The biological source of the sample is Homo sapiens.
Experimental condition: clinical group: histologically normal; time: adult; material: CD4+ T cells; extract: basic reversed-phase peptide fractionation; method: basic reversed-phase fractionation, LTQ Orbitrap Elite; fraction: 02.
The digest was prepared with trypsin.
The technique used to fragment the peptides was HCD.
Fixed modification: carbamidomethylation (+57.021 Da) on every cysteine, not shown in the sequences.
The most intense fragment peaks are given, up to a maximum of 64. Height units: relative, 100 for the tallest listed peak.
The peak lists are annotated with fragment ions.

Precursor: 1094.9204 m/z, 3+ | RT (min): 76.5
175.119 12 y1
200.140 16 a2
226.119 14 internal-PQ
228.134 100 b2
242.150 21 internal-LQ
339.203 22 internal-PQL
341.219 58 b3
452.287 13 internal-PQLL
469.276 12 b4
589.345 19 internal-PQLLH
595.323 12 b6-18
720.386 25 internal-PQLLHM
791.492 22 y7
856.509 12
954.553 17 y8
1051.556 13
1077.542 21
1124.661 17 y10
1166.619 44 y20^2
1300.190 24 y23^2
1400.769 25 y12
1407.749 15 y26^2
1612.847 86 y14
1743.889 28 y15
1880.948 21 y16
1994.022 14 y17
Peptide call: [Carbamyl]-ALLQSGAPAVPQLLHMPDFEGLYPVHLAVR, probability 0.90
Chemical formula: C151H236N40O40S
Calculated mass: 3281.7383 Da
Precursor error: +0.3 ppm
Matched intensity: 93%
Bonds covered: 14 of 29
Species: Homo sapiens
Precursor neutral mass: 3281.739 Da
Residues the ladder does not order: A1-L2, S5-A7, P8-V10, P11-L13, P17-D18, F19-E20, G21-L22, P24-V29